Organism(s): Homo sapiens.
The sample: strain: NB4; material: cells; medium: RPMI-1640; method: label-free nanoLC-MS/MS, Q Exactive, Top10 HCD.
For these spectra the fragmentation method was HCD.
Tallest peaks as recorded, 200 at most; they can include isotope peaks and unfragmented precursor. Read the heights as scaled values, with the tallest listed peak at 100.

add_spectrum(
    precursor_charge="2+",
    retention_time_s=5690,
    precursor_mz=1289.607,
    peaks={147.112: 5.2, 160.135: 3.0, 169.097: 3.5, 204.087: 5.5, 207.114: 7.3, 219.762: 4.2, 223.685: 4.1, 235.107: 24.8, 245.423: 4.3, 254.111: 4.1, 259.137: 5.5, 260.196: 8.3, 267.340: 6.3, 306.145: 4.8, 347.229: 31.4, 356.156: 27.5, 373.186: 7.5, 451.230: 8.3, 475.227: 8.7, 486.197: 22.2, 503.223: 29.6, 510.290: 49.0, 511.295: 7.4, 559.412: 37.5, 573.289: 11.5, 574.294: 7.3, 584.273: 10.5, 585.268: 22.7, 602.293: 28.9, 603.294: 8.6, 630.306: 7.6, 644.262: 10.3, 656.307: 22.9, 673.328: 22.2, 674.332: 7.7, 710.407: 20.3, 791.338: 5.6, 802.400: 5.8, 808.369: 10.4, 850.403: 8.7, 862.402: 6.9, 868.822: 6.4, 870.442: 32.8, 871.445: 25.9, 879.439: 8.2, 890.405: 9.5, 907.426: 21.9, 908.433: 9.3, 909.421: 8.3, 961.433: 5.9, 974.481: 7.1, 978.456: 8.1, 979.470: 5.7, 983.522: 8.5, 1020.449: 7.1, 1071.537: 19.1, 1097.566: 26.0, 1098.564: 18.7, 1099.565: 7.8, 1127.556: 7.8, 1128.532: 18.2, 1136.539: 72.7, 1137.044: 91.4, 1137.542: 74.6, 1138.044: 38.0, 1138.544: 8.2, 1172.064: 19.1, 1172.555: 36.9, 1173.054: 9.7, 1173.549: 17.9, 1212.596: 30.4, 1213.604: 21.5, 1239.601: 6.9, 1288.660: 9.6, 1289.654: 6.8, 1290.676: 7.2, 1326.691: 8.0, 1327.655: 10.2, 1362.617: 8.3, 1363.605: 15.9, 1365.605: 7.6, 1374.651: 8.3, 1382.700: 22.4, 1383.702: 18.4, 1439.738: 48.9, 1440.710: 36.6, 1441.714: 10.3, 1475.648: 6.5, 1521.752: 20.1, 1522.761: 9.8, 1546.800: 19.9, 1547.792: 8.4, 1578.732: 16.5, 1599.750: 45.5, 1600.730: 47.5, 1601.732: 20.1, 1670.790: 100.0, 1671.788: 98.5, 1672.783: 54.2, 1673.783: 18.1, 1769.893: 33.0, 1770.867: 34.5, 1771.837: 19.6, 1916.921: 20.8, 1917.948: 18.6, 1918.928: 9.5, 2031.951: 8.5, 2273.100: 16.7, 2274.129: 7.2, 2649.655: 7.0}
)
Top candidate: AYAPSGNFVAC(+57.02)GGLDNIC(+57.02)SIYSLK with an M+1 precursor
Posterior probability: 90%
Modified residues: carbamidomethylation on C11 and carbamidomethylation on C18
Formula: C113H173N29O36S2
Calculated monoisotopic mass: 2576.2039 Da
Species: Homo sapiens
Residues whose order the peaks leave open: A1-Y2, P4-N7, G13-L14, S19-I20
Explained peaks:
147.112	y1
169.097	internal AP
207.114	a2
235.107	b2
260.196	y2
306.145	b3
347.229	y3
356.156	internal PSGN
503.223	internal PSGNF
510.290	y4
511.295	y4 13C
602.293	internal PSGNFV
603.294	internal PSGNFV 13C
644.262	b7-NH3
710.407	y6
791.338	b8-NH3
808.369	b8
870.442	y7
871.445	y7 13C
879.439	a9
890.405	b9-NH3
907.426	b9
908.433	b9 13C
961.433	b10-NH3
978.456	b10
983.522	y8
1097.566	y9
1098.564	y9 13C
1099.565	y9 13C2
1136.539	y21(2+)
1137.044	y21(2+) 13C
1137.542	y21(2+) 13C2
1138.044	y21(2+) 13C3
1172.064	y22(2+)
1172.555	y22(2+) 13C
1173.054	y22(2+) 13C2
1173.549	y22(2+) 13C3
1212.596	y10
1213.604	y10 13C
1365.605	b14
1382.700	y12
1383.702	y12 13C
1439.738	y13
1599.750	y14
1670.790	y15
1671.788	y15 13C
1672.783	y15 13C2
1673.783	y15 13C3
1916.921	y17